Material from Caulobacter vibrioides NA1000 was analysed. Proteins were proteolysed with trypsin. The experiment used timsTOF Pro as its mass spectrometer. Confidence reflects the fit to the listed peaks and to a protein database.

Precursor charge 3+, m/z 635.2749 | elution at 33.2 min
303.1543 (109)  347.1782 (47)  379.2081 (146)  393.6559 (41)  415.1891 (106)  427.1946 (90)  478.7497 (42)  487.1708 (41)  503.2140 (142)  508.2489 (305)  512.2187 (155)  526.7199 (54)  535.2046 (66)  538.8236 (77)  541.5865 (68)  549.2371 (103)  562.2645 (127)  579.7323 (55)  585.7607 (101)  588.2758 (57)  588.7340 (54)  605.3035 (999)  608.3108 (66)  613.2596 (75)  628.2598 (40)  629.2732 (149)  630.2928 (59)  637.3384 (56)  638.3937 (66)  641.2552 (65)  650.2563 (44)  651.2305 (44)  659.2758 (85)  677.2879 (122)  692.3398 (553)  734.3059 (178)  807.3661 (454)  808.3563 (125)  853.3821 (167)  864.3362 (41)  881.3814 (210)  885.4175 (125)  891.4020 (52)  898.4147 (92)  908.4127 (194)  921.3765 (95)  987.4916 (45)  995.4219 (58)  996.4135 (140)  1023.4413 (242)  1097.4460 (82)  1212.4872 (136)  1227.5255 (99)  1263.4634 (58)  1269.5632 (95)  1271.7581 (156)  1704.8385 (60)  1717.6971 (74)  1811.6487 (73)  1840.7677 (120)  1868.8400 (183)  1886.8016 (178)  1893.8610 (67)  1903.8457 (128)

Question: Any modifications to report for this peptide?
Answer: The answer is yes: deamidation on N9.

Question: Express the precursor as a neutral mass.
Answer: 1902.803 Da, the result of (m/z minus 1.00728) times 3.

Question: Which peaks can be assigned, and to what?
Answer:
mz,ion
605.3035,y5
692.3398,y6
807.3661,y7
508.2489,y4
1023.4413,y9
881.3814,b8
908.4127,y8
734.3059,b7
853.3821,a8
512.2187,y9(2+)
629.2732,prec-18(3+)
379.2081,y3
503.2140,y9-18(2+)
996.4135,b9
1212.4872,b11
562.2645,b5
677.2879,b6
303.1543,y5(2+)
415.1891,b4
549.2371,b10(2+)
585.7607,y10(2+)
1227.5255,y11
659.2758,b6-18
1097.4460,b10
641.2552,b12-18(2+)
588.2758,y5-17
891.4020,y8-17
650.2563,b12(2+)
864.3362,b8-17

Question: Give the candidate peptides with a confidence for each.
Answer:
- GKNDFDGFN[Deamidated]TDSPEFGR (0.99)

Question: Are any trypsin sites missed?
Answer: Cleavage was missed after K2, for a total of 1.

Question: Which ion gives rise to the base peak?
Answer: The peak at m/z 605.3035 is assigned to y5, which represents the last 5 residues (PEFGR), charge 1+.

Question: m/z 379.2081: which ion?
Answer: The ion y3 accounts for m/z 379.2081: the last 3 residues (FGR), charge 1+.